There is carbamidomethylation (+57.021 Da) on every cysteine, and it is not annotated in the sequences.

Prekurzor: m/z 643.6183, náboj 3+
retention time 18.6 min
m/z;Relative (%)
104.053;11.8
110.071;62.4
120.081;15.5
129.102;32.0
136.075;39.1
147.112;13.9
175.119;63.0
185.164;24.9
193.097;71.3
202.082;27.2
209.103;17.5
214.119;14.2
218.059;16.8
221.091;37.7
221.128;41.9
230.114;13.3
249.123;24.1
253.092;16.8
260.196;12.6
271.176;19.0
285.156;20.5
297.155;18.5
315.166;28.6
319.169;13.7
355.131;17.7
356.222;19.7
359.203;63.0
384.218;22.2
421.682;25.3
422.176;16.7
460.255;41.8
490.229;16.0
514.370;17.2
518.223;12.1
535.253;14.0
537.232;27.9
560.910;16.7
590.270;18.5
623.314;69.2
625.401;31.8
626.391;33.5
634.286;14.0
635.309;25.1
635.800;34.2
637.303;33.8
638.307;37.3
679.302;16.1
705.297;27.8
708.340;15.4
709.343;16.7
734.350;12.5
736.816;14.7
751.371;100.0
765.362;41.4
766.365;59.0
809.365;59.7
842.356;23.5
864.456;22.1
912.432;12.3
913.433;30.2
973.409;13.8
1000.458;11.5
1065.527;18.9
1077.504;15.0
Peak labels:
| m/z | ion |
|---|---|
| 175.12 | y1 |
| 359.20 | y3 |
| 590.27 | y5 |
| 705.30 | y6 |
| 842.36 | y7 |
| 421.68 | y7++ |
| 679.30 | y12++ |
| 736.82 | y13++ |
| 537.23 | y14+++ |
| 560.91 | y15+++ |
| 249.12 | b2 |
| 221.13 | a2 |
| 104.05 | imm M |
| 110.07 | imm H |
| 120.08 | imm F |
Likeliest peptide: TFAHDSPSLMHDCASPR
Estimated confidence: secure, 99%
Competing matches: n/a
Chemical formula: C80H121N25O27S2
Calculated mass: 1927.8305 Da
Mass error: +1.3 ppm
Bond coverage: 9 of 16
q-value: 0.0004

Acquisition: Derived from Arabidopsis thaliana. Sample conditions: material: anthers; time: flower stage 12-15; genotype: QQS overexpression (35S:QQS-GFP); extract: anti-GFP immunoprecipitation. The peptides result from digestion with trypsin. Spectra were acquired by HCD fragmentation; the instrument was LTQ.